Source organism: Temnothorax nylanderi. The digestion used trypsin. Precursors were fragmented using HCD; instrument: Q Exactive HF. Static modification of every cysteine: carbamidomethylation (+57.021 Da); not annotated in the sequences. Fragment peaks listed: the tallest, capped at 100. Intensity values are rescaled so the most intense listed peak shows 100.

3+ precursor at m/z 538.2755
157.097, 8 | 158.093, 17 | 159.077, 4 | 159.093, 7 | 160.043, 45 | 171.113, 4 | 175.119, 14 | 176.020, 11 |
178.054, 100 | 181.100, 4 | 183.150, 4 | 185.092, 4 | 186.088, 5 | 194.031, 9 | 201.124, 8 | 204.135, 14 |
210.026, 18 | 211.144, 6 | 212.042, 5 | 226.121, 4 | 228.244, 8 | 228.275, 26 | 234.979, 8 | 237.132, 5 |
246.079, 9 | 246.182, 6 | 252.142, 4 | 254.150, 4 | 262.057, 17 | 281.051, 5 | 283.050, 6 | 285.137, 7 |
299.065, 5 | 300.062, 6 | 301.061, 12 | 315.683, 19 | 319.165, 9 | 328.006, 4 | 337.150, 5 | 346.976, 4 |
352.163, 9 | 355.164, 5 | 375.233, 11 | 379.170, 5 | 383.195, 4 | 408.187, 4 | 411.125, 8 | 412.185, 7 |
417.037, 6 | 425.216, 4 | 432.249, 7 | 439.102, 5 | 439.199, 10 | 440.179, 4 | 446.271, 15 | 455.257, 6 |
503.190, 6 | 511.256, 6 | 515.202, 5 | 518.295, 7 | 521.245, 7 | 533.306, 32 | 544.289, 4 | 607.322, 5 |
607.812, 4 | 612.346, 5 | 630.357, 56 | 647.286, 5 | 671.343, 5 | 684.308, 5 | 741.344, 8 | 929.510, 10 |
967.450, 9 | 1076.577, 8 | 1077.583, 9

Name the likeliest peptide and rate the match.
* NADVHFGLEPSASIR - 0.99

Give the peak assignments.
ion	m/z
a_2	158.093
y_1	175.119
b_2	186.088
y_6²⁺	315.683
int(DVH)	352.163
y_3	375.233
y_4	446.271
y_5	533.306
y_11²⁺	607.322
y_6-H2O	612.346
y_6	630.357
b_6	684.308
y_9	929.510
y_10	1076.577
y_10 iso1	1077.583

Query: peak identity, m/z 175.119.
m/z 175.119 corresponds to y_1, i.e. the last residue (R), charge 1+.

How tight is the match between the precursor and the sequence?
Calc. m/z 538.2741, error +2.6 ppm.